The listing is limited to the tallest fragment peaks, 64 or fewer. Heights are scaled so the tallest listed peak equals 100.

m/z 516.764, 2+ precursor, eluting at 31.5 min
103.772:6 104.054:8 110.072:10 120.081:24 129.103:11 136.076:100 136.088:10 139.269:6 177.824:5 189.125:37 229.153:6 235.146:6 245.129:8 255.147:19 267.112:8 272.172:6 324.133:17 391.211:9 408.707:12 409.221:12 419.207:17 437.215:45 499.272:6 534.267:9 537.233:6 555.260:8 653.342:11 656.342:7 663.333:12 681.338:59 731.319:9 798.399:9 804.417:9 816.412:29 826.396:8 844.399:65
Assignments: 136.076 Y immonium; 844.399 b7; 681.338 b6; 437.215 b4; 189.125 y2; 816.412 a7; 120.081 F immonium; 324.133 b3; 419.207 b4-H2O; 663.333 b6-H2O; 409.221 a4; 653.342 a6; 110.072 H immonium; 534.267 b5; 245.129 internal PF; 826.396 b7-H2O; 267.112 b2
Candidates, best first:
1. EHGLPFYVA	secure
PTMs: none
Elemental formula: C50H69N11O13
Theoretical neutral mass: 1031.5076 Da
Share of listed intensity explained: 75%
Backbone bonds with an ion: 6 of 8
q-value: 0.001
Measured neutral mass: 1031.513 Da
Specificity: one end was not made by the enzyme

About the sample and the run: Species of origin: Desulfofundulus sp. TPOSR. Proteins were digested with trypsin. The peptide ions were fragmented by HCD; the mass spectrometer was Orbitrap Exploris 480.